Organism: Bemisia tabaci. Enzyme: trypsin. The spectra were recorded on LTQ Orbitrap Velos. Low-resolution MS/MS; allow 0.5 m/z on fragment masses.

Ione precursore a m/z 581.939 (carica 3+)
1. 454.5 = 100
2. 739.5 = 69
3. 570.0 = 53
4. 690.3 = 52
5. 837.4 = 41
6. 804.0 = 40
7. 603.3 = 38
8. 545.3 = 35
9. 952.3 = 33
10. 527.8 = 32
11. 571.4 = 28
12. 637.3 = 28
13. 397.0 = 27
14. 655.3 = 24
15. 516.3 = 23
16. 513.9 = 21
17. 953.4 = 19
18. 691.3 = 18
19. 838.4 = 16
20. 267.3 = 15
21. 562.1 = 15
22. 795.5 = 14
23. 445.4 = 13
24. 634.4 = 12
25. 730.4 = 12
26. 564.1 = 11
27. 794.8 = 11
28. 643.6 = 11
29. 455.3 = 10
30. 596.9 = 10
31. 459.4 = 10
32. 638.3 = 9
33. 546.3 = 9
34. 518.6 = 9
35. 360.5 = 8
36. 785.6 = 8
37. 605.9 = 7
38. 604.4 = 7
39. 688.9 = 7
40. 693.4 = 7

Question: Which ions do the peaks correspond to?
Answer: 459.4 y4 | 516.3 y5 | 603.3 y6 | 690.3 y7 | 837.4 y8 | 952.3 y9 | 545.3 y10++ | 688.9 y13++ | 739.5 y14++ | 804.0 y15++ | 655.3 b6 | 454.5 b8++ | 527.8 b9++ | 571.4 b10++ | 643.6 b12++ | 785.6 b15++ | 730.4 y14-H2O++ | 637.3 b6-H2O | 445.4 b8-H2O++ | 605.9 b11-H2O++ | 634.4 b12-H2O++ | 604.4 y6 M+1 | 638.3 b6-H2O M+1 | 691.3 y7 M+1 | 838.4 y8 M+1 | 953.4 y9 M+1

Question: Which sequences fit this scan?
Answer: HETSSIHDFSSGVANR
How sure: almost certain, 99%
Other contenders: none

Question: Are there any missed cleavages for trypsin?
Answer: None.

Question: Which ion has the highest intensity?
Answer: m/z 454.5 is due to b8++, that is, the first 8 residues (HETSSIHD), charge 2+.

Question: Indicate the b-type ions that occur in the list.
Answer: b6, b8, b9, b10, b12 and b15.